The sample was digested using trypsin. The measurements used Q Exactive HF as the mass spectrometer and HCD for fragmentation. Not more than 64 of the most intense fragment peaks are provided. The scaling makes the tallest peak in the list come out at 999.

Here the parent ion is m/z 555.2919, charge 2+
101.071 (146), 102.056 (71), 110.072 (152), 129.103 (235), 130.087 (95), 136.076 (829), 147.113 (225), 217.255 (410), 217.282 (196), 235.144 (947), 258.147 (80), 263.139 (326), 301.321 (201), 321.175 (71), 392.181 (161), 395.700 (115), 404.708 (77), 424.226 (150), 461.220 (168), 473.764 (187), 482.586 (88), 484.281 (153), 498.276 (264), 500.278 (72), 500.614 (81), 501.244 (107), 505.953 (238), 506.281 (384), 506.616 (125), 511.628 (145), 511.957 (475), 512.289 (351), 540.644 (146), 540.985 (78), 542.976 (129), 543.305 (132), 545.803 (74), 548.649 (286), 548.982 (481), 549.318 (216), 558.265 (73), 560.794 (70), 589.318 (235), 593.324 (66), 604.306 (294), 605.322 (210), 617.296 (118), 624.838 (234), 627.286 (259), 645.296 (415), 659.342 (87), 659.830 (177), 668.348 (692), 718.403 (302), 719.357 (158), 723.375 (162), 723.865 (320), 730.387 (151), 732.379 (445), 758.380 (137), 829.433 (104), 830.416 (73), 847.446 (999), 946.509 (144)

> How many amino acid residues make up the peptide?
The peptide is 9 residues long.

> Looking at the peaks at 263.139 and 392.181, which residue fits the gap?
Taking the difference yields 129.042, in agreement with glutamate (E), residue mass 129.043.

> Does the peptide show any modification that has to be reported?
No, none to report.

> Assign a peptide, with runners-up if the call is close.
YVEIARQCK
Confidence in the match: 0.99

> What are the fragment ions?
y(7) 847.446 | a(2) 235.144 | immonium Y 136.076 | b(2) 263.139 | y(6) 718.403 | y(1)-H2O 129.103 | y(1) 147.113 | y(5) 605.322 | y(8)++ 473.764 | b(3) 392.181 | y(7)++ 424.226 | immonium Q 101.071 | y(8) 946.509 | y(7)-H2O 829.433 | y(1)-NH3 130.087 | y(7)-NH3 830.416 | immonium E 102.056

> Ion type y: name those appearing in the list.
y1, y5, y6, y7 and y8.

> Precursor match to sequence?
Theoretical m/z = 555.2922, thus error = -0.6 ppm.

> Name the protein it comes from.
Serine/threonine-protein phosphatase 6 catalytic subunit (Ppp6c, Q9CQR6), residues 9 to 17.